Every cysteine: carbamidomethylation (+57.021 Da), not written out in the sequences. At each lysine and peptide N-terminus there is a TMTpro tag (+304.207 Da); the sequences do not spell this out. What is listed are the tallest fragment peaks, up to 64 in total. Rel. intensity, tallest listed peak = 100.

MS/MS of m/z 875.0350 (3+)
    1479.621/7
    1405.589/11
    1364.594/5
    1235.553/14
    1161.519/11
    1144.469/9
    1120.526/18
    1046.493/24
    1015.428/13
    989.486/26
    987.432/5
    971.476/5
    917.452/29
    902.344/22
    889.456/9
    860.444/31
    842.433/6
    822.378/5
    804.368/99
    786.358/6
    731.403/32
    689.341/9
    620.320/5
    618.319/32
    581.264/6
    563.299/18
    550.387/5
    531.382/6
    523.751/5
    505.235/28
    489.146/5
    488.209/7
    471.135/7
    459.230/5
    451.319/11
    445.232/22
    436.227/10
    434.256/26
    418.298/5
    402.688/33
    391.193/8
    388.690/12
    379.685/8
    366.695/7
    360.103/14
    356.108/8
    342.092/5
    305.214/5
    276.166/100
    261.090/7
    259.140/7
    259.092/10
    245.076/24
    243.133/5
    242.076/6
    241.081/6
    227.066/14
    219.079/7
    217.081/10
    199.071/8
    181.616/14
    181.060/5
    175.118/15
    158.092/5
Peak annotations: 175.118 y1 +R, 276.166 y2 +T, 391.193 y3 +D, 505.235 y4 +N, 618.319 y5 +L, 731.403 y6 +L, 860.444 y7 +E, 989.486 y8 +E, 1120.526 y9 +M, 1235.553 y10 +D, 1364.594 y11 +E, 1479.621 y12 +D, 434.256 b1 +E, 563.299 b2 +E, 620.320 b3 +G, 902.344 b5 +S[+79.9663]D, 1015.428 b6 +I, 1144.469 b7 +E, 158.092 y1-NH3, 259.140 y2-NH3, 488.209 y4-NH3, 842.433 y7-H2O, 971.476 y8-H2O, 689.341 b4-H3PO4, 804.368 b5-H3PO4, 917.452 b6-H3PO4, 1046.493 b7-H3PO4, 1161.519 b8-H3PO4, 1405.589 b10-H3PO4, 987.432 a6, 199.071 internal-DT-H2O, 217.081 internal-DT, 227.066 internal-ED-H2O, 241.081 internal-EE-H2O, 243.133 internal-IE, 245.076 internal-ED, 259.092 internal-EE, 261.090 internal-ME, 342.092 internal-DED-H2O, 360.103 internal-DED, 489.146 internal-EDED, 305.214 tag ion
Top hit: EEGS[+79.9663]DIEDEDMEELLNDTR (prob. 0.99)
PTMs: phosphorylation on S4; Theoretical neutral mass: 2622.0853 Da; Error: -0.8 ppm; Cleavages seen: 17 of 18; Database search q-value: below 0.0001; Protein: ATP-dependent RNA helicase DDX55 (DDX55, Q8NHQ9); Location: 541-559

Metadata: Organism of origin: Homo sapiens. Experimental condition: strain: RPE1; material: cells; tmt mix: wild type and Cdh1 mutant, barasertib and untreated. The protease here was trypsin. Fragment spectra were generated by HCD and measured on Orbitrap Eclipse.